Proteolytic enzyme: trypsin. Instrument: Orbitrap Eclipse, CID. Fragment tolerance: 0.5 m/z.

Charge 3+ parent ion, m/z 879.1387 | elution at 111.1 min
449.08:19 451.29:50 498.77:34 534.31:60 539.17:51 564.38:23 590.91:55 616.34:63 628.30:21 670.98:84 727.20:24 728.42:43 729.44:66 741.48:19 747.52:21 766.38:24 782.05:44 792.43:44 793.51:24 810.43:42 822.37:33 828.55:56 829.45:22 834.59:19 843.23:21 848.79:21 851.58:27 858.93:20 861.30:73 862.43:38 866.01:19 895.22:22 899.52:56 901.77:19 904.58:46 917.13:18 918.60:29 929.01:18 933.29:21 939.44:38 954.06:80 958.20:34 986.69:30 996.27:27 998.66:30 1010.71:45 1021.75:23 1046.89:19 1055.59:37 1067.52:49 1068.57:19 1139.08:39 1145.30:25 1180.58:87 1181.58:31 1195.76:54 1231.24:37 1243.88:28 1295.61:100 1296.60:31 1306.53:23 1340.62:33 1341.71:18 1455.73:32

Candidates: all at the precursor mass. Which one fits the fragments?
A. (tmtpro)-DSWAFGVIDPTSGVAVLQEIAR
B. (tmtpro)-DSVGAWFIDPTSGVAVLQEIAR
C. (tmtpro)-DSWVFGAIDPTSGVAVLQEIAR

C

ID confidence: secure
Fragment matches:
  616.34 y5
  670.98 y13++
  728.42 y14++
  729.44 y6
  747.52 b11++
  782.05 b12-H2O++
  792.43 b4
  793.51 b4 isotope
  810.43 b13-H2O++ or y7-H2O
  828.55 y7
  829.45 y7 isotope
  848.79 y17++
  899.52 y8
  904.58 b15++
  939.44 b5
  954.06 b16++
  998.66 y9
  1010.71 b17++
  1055.59 y10
  1067.52 b7
  1068.57 b7 isotope
  1139.08 b19++
  1180.58 b8
  1181.58 b8 isotope
  1195.76 b20++
  1231.24 b21++
  1295.61 b9
  1296.60 b9 isotope
  1340.62 y13
  1341.71 y13 isotope
  1455.73 y14